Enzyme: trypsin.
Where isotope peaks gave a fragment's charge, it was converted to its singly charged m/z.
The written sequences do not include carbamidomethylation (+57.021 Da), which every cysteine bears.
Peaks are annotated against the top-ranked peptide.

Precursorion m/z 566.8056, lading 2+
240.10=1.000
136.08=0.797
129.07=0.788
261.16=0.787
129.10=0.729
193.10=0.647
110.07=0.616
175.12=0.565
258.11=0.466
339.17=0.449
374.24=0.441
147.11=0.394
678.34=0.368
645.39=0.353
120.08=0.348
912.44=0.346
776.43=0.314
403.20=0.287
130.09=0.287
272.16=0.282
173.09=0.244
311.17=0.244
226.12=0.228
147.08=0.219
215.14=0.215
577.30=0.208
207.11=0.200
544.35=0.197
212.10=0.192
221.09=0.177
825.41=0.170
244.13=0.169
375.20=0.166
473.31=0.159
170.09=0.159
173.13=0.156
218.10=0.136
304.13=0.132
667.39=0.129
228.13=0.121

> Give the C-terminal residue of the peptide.
K, lysine.

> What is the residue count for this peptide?
10 residues.

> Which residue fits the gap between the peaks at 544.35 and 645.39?
The residue matching the gap of 101.04 is threonine (T), residue mass 101.05.

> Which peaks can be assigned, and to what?
147.11 = y1 +K; 261.16 = y2 +N; 374.24 = y3 +I; 473.31 = y4 +V; 544.35 = y5 +A; 645.39 = y6 +T; 776.43 = y7 +M; 258.11 = b2 +EQ; 129.10 = y1-H2O; 130.09 = y1-NH3; 244.13 = y2-NH3; 240.10 = b2-H2O; 339.17 = b3-H2O; 272.16 = internal TAV; 304.13 = internal MTA; 403.20 = internal VMTA

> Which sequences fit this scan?
EQVMTAVINK
Estimated confidence: 99%

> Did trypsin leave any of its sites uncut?
None were missed.

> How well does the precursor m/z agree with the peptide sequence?
The expected m/z is 566.8052, making the error +0.8 ppm.